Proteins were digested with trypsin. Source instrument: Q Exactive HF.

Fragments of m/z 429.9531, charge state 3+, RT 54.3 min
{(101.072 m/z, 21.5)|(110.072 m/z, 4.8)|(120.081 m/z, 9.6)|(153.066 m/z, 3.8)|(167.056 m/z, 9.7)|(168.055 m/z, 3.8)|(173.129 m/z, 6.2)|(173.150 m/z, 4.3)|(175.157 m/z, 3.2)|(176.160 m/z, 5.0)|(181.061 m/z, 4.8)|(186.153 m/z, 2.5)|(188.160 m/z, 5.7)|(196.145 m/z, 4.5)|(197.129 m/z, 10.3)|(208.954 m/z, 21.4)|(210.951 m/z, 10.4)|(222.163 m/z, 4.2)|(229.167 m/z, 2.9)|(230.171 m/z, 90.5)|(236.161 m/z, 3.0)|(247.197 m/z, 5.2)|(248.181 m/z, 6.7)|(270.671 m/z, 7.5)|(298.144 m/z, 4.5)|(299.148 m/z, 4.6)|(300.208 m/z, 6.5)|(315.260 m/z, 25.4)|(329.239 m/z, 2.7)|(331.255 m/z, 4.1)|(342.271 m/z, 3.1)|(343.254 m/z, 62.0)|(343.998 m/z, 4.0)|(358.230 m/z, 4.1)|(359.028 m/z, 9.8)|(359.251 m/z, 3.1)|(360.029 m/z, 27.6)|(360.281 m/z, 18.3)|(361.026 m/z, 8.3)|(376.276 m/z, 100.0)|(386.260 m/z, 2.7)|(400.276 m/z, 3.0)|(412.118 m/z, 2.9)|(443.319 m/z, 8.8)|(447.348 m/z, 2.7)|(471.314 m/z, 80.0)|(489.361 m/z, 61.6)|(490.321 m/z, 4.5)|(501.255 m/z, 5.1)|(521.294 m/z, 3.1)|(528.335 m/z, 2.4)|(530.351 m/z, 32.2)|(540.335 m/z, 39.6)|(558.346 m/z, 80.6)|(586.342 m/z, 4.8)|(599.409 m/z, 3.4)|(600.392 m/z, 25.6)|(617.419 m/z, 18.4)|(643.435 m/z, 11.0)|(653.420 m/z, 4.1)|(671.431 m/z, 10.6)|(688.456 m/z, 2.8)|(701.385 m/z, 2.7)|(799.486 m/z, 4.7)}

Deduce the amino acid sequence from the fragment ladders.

A precursor at m/z 429.9531 with charge 3+ means a neutral mass of 1286.837 Da.

y series, reading in from the C-terminus, initial value water plus a proton (19.018):
y1 376.276: +357.258 = K(+229.16)
y2 489.361: +113.085 = L/I
y3 617.419: +128.058 = Q
From the last y ion up to MH+: 670.43 = a gap, left open

b series, N-terminal end first, starting from the mass of a proton (1.007):
b1 343.254: +342.247 = L/I with the terminal +229.16
b2 471.314: +128.060 = Q
b3 558.346: +87.032 = S
b4 671.431: +113.085 = L/I
b5 799.486: +128.055 = Q
Subtract the last b ion from the whole peptide (MH+, less water): 470.35 = possibly K(+229.16) + L/I (order not shown)

The peptide assignment is [TMT6plex]-IQSLQLK[TMT6plex], for which the calculated mass is 1286.833 Da. The steps do not tell L from I, so the letters chosen there are not shown by the ladders.

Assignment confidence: almost certain, 98%
Explained peaks:
m/z 376.276: y1
m/z 489.361: y2
m/z 617.419: y3
m/z 343.254: b1
m/z 471.314: b2
m/z 558.346: b3
m/z 671.431: b4
m/z 799.486: b5
m/z 359.251: y1-NH3
m/z 599.409: y3-H2O
m/z 600.392: y3-NH3
m/z 540.335: b3-H2O
m/z 653.420: b4-H2O
m/z 315.260: a1
m/z 443.319: a2
m/z 530.351: a3
m/z 643.435: a4
m/z 101.072: imm(Q)
m/z 230.171: tag ion